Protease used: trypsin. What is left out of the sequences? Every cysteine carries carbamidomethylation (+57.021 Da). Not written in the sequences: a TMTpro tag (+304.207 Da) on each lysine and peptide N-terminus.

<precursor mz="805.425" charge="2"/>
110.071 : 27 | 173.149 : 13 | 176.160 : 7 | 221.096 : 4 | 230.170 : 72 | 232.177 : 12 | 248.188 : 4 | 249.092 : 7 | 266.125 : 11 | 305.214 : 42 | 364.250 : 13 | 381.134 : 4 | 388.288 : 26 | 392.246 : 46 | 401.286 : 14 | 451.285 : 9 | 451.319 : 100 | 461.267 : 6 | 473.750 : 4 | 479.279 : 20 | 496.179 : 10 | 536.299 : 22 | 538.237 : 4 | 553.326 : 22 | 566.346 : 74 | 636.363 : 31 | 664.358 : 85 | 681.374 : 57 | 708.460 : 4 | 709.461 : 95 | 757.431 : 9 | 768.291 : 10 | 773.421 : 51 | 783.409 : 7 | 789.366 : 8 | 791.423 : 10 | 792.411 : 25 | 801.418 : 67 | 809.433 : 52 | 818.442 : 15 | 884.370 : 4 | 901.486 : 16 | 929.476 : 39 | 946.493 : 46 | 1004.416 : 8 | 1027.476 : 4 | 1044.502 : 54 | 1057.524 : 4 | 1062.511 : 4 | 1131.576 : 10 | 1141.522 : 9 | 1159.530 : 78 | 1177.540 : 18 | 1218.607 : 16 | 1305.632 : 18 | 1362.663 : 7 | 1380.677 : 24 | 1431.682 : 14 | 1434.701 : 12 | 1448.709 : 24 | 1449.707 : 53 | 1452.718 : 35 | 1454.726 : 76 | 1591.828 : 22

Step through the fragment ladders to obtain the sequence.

Precursor m/z 805.425, charge 2+, neutral mass 1608.835 Da.

y series from the C-terminal end, starting value H2O + H+ (19.018):
y1 451.319: +432.301 = K(+304.21)
y2 566.346: +115.027 = D
y3 681.374: +115.028 = maybe D
y4 809.433: +128.059 = Q
y5 946.493: +137.060 = H
y7 1131.576: +185.083 = maybe A + N, or G + Q; order not shown
y8 1218.607: +87.031 = S
The whole peptide (MH+) lies 391.24 above the last y ion, matching S with the terminal +304.21

Stepping through the b ions from the N-terminus, beginning from a proton (1.007):
b1 392.246: +391.239 = S with the terminal +304.21
b2 479.279: +87.033 = S
b3 536.299: +57.020 = G
b4 664.358: +128.059 = Q
b5 801.418: +137.060 = H
b6 929.476: +128.058 = Q
b7 1044.502: +115.026 = maybe D
b8 1159.530: +115.028 = D
Subtract the last b ion from the whole peptide (MH+, less water): 432.30 = K(+304.21)

Sequence with mass gaps: SSGQHQ<115.026>DK.

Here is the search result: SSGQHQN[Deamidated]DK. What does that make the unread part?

115.026 Da is N[Deamidated], whose residues add up to 115.027.
Its calculated mass is 1608.835 Da, and the precursor gives 1608.835.

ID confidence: 0.99
Peak assignments: 451.32 y1, 566.35 y2, 681.37 y3, 809.43 y4, 946.49 y5, 473.75 y5^2+, 1131.58 y7, 1218.61 y8, 392.25 b1, 479.28 b2, 536.30 b3, 664.36 b4, 801.42 b5, 929.48 b6, 1044.50 b7, 1159.53 b8, 791.42 y4-H2O, 792.41 y4-NH3, 1057.52 y6-NH3, 461.27 b2-H2O, 783.41 b5-H2O, 1027.48 b7-NH3, 1141.52 b8-H2O, 364.25 a1, 451.29 a2, 636.36 a4, 773.42 a5, 901.49 a6, 266.13 internal QH, 496.18 internal HQN[Deamidated]D, 110.07 imm H, 305.21 cleaved tag